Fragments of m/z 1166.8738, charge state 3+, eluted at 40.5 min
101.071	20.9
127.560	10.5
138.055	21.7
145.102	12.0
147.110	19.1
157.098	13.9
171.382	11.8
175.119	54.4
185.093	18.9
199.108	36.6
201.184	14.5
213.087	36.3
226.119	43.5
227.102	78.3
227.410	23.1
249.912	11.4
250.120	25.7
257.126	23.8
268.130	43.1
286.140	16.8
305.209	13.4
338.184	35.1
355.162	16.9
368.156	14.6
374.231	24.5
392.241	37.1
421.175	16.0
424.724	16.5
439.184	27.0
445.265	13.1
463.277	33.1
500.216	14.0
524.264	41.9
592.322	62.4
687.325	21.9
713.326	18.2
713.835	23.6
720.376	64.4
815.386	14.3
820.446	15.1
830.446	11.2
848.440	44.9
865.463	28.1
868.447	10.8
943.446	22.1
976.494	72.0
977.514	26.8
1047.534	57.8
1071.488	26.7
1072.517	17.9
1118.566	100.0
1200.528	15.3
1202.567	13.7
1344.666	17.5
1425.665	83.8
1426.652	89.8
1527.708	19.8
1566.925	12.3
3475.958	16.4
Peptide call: [iTRAQ8plex]-SAEQQQAAPEPDPSTMTPQEQQQYWYR
Conf.: almost certain, 99%
PTMs: an iTRAQ 8-plex tag on the N-terminus | Molecular formula: C144[13C]7H224N41[15N]O52S | Monoisotopic mass: 3497.6101 Da | Matched intensity: 72% | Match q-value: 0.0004 | Neutral mass: 3497.600 Da | Order not fixed by the main ion series: P9-E10, P11-T17, P18-Q19
Annotated peaks:
175.12 → y1
338.18 → y2
524.26 → y3
687.33 → y4
815.39 → y5
943.45 → y6
1071.49 → y7
1200.53 → y8
1425.67 → y10
713.33 → y10(2+)
392.24 → b1
463.28 → b2
592.32 → b3
720.38 → b4
848.44 → b5
976.49 → b6
1047.53 → b7
1118.57 → b8
1344.67 → b10
445.27 → b2-H2O
830.45 → b5-H2O
820.45 → a5
157.10 → PS-CO internal
185.09 → PS internal
199.11 → TP internal
213.09 → PD internal
226.12 → PQ internal
227.10 → PE internal
257.13 → QQ internal
268.13 → PST-H2O internal
286.14 → PST internal
355.16 → PQE internal
421.18 → STMT internal
439.18 → PEPD internal
101.07 → immonium Q

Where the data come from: The sample comes from Capra hircus. Conditions of this sample: strain: Anhui white goat; material: ovary; itraq mix: prepubertal and pubertal ovaries. The enzyme used for digestion was trypsin. The peptides were measured on Q Exactive HF.